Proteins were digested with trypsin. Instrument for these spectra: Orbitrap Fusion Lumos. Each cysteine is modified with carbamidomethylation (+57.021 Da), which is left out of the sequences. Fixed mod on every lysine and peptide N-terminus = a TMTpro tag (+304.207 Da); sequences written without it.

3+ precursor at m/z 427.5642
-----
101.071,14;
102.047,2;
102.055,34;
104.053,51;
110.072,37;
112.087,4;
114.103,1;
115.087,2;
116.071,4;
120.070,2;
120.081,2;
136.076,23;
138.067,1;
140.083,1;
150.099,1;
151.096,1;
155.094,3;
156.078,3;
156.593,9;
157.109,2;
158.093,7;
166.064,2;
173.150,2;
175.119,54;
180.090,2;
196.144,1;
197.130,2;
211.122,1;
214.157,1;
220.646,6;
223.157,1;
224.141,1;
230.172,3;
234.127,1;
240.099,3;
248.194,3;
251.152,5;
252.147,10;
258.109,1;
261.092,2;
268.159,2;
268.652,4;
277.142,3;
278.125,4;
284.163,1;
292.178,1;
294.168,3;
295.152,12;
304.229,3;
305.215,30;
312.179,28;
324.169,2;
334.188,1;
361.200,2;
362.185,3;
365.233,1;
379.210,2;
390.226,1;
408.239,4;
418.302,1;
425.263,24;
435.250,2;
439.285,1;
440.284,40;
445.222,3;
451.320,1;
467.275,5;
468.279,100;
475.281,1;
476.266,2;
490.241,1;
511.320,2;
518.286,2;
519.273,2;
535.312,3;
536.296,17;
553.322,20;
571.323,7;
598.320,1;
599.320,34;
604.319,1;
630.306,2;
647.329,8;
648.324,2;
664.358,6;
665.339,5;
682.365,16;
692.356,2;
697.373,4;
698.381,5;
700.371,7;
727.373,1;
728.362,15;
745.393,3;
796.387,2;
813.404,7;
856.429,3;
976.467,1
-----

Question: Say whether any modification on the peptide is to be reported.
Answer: No, none to report.

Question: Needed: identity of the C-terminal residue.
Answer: Arginine [R].

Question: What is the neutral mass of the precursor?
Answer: Multiplying (m/z − 1.00728) by 3 gives a neutral mass of 1279.671 Da.

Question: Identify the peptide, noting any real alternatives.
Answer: YMEQLHR
Confidence: confident, 99%

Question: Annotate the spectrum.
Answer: [(175.119, "y1"), (312.179, "y2"), (156.593, "y2++"), (425.263, "y3"), (553.322, "y4"), (682.365, "y5"), (813.404, "y6"), (468.279, "b1"), (599.320, "b2"), (728.362, "b3"), (856.429, "b4"), (157.109, "y1-H2O"), (158.093, "y1-NH3"), (294.168, "y2-H2O"), (295.152, "y2-NH3"), (408.239, "y3-NH3"), (535.312, "y4-H2O"), (536.296, "y4-NH3"), (268.652, "y4-NH3++"), (664.358, "y5-H2O"), (665.339, "y5-NH3"), (440.284, "a1"), (571.323, "a2"), (700.371, "a3"), (223.157, "internal LH-CO"), (240.099, "internal EQ-H2O"), (251.152, "internal LH"), (258.109, "internal EQ"), (261.092, "internal ME"), (379.210, "internal QLH"), (101.071, "Imm-Q"), (102.055, "Imm-E"), (104.053, "Imm-M"), (110.072, "Imm-H"), (112.087, "Imm-R-NH3"), (136.076, "Imm-Y"), (305.215, "intact tag")]

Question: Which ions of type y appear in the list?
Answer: y1, y2, y3, y4, y5 and y6.

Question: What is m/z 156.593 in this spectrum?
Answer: That's y2++ at m/z 156.593, in other words the last 2 residues (HR), charge 2+.

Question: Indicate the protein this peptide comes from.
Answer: Ubiquitin carboxyl-terminal hydrolase 46 (Usp46, P62069), residues 260 to 266.